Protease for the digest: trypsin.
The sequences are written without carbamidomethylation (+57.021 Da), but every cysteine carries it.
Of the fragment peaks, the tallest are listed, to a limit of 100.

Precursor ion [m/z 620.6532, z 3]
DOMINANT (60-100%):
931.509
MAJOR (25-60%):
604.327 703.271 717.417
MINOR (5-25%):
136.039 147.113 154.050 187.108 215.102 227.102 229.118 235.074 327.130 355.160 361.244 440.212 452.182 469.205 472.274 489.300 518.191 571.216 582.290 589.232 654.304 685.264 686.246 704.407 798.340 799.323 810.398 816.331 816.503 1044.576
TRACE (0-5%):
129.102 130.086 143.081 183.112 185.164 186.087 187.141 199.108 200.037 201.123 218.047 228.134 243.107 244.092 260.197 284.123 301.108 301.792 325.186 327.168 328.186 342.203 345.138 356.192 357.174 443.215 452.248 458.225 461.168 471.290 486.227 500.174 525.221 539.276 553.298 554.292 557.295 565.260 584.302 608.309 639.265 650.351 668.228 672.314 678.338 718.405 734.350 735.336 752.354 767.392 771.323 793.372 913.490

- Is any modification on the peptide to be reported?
  Yes, record oxidation on M2.

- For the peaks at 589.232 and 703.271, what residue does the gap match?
  Spacing 114.039 -> asparagine (N), residue mass 114.043.

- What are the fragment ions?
  y1-H2O at 129.102, y1-NH3 at 130.086, y1 at 147.113, int(AN) at 186.087, int(DV-CO) at 187.108, int(PE-CO) at 199.108, int(LD-CO) at 201.123, int(DV) at 215.102, int(PE) at 227.102, int(NL) at 228.134, int(LD) at 229.118, b2 at 235.074, int(GAN) at 243.107, int(DQ) at 244.092, y2 at 260.197, int(PEG) at 284.123, int(DQT-H2O) at 327.130, int(LDV) at 328.186, int(LLD) at 342.203, int(DQT) at 345.138, int(PEGA) at 355.160, int(GANL) at 356.192, int(IDQ) at 357.174, y3 at 361.244, int(DVID) at 443.215, int(IDQT) at 458.225, b4 at 461.168, int(PEGAN) at 469.205, y4-H2O at 471.290, y4-NH3 at 472.274, y4 at 489.300, b5-H2O at 500.174, b5 at 518.191, b6-H2O at 571.216, int(PEGANL) at 582.290, b6 at 589.232, y5 at 604.327, b7-H2O at 685.264, b7-NH3 at 686.246, b7 at 703.271, y6 at 717.417, b8-CH4SO at 752.354, b8-H2O at 798.340, b8-NH3 at 799.323, y8-H2O at 913.490, y8 at 931.509, y9 at 1044.576

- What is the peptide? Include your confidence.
  SM[+15.9949]PEGANLLDVIDQTIK
P(correct): 0.99

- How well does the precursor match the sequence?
  The expected m/z is 620.6522, making the error +1.7 ppm.

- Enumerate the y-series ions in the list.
  y1, y2, y3, y4, y5, y6, y8 and y9.

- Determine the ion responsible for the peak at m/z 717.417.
  The m/z 717.417 peak is y6, meaning the last 6 residues (IDQTIK), charge 1+.

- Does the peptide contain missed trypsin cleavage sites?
  None were missed.